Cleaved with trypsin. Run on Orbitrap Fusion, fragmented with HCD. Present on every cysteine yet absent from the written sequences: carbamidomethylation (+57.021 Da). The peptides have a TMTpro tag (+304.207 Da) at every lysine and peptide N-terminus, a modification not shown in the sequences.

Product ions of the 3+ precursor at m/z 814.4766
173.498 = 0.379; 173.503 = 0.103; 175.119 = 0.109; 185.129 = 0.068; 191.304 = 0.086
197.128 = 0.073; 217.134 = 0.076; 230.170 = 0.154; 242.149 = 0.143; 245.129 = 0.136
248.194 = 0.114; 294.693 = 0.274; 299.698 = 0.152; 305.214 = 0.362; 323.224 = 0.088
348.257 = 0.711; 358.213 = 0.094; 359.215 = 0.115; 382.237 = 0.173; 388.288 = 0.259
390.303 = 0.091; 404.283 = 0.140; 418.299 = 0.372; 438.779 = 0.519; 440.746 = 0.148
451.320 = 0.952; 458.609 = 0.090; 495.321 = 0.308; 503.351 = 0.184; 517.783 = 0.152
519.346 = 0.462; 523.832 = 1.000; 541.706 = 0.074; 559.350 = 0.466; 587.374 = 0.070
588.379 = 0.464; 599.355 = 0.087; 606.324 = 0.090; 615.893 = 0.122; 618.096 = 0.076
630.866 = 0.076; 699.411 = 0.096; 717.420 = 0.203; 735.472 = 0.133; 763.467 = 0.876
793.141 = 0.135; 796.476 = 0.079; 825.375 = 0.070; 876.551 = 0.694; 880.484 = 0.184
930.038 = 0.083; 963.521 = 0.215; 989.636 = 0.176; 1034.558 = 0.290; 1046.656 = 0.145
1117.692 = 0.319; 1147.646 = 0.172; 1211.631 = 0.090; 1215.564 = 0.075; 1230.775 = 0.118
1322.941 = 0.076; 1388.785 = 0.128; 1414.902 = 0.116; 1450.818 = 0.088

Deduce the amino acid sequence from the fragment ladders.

The precursor has m/z 814.4766 and charge 3+, which gives a neutral mass of 2440.408 Da.

y-ion ladder, read starting at the C-terminus, from H2O plus a proton (19.018):
y1 451.320: +432.302 = K(+304.21)
y2 588.379: +137.059 = H
y3 717.420: +129.041 = E
y4 880.484: +163.064 = Y
y 1211.631: +331.147 = residues left unassigned
Subtract the last y ion from the whole peptide (MH+): 1229.78 = residues left unassigned

b series, N-terminal residue first, counted from a proton (1.007):
b1 418.299: +417.292 = L/I with the terminal +304.21
b2 519.346: +101.047 = T
b4 763.467: +244.121 = a mass that would fit F + P, or L/I + M
b5 876.551: +113.084 = L/I
b6 989.636: +113.085 = L/I
b7 1046.656: +57.020 = G
b8 1117.692: +71.036 = A
b9 1230.775: +113.083 = L/I
b11 1414.902: +184.127 = a mass that would fit A + L/I

Between the cleavages of b 1414.902 and y 880.484, by the precursor mass: 147.04 = M(+15.99)

That gives LT[gap 244.121]LLGAL[gap 184.127]M[Oxidation]YEHK; these steps do not settle the rest. Any L could be I.

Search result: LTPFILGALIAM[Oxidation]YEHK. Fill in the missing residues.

244.121 = PF (calculated 244.121)
184.127 = IA (calculated 184.121)
Total: 2440.405 Da calculated, 2440.408 Da from the precursor.

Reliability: 0.99
Annotation: 451.320 -> y1, 588.379 -> y2, 294.693 -> y2++, 717.420 -> y3, 359.215 -> y3++, 880.484 -> y4, 440.746 -> y4++, 1211.631 -> y7, 606.324 -> y7++, 418.299 -> b1, 519.346 -> b2, 763.467 -> b4, 876.551 -> b5, 989.636 -> b6, 1046.656 -> b7, 1117.692 -> b8, 1230.775 -> b9, 1414.902 -> b11, 699.411 -> y3-H2O, 963.521 -> y5-CH4SO, 1034.558 -> y6-CH4SO, 1147.646 -> y7-CH4SO, 1388.785 -> y10-CH4SO, 390.303 -> a1, 735.472 -> a4, 793.141 -> p-CH4SO+++, 185.129 -> int. AL, 217.134 -> int. PF-CO, 242.149 -> int. LGA, 245.129 -> int. PF, 358.213 -> int. PFI, 599.355 -> int. PFILGA, 305.214 -> tag ion